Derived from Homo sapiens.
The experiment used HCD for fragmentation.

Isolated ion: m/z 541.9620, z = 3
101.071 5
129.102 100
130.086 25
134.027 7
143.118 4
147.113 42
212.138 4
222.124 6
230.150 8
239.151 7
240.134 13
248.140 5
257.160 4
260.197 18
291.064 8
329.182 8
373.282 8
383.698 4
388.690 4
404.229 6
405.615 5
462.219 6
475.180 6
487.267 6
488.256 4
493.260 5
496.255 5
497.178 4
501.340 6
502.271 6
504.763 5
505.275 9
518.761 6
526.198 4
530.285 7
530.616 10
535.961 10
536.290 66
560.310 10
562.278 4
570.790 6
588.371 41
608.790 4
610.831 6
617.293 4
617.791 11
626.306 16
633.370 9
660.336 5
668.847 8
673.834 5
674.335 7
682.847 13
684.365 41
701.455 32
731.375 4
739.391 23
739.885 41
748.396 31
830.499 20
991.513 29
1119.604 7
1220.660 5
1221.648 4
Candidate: KQFTKC[+57.0215]ELSQ[+0.9840]LLK [0.99]
Modifications: carbamidomethylation on C6 and deamidation on Q10; Molecular formula: C72H122N18O22S; Monoisotopic mass: 1622.8702 Da; Source protein: Alpha-lactalbumin (LALBA, P00709); Location: 20-32; Neutral mass: 1622.864 Da
Marked peaks: 129.102 is y1-H2O, 536.290 is precursor-NH3 3+, 147.113 is y1, 684.365 is y11 2+, 739.885 is y12-NH3 2+, 748.396 is y12 2+, 991.513 is y8, 130.086 is y1-NH3, 739.391 is b12 2+, 260.197 is y2, 626.306 is b10 2+, 682.847 is b11 2+, 240.134 is b2-NH3, 617.791 is b10-NH3 2+, 535.961 is precursor-H2O 3+, 560.310 is y9 2+, 633.370 is b5, 505.275 is b4, 230.150 is internal TK, 373.282 is y3, 1119.604 is y9, 239.151 is b2-H2O, 674.335 is b11-NH3 2+, 487.267 is b4-H2O, 404.229 is b3, 610.831 is y10 2+, 1220.660 is y10, 496.255 is y8 2+, 101.071 is Q immonium, 673.834 is b11-H2O 2+, 212.138 is internal TK-H2O, 257.160 is b2, 488.256 is b4-NH3, 388.690 is b6-NH3 2+, 617.293 is b10-H2O 2+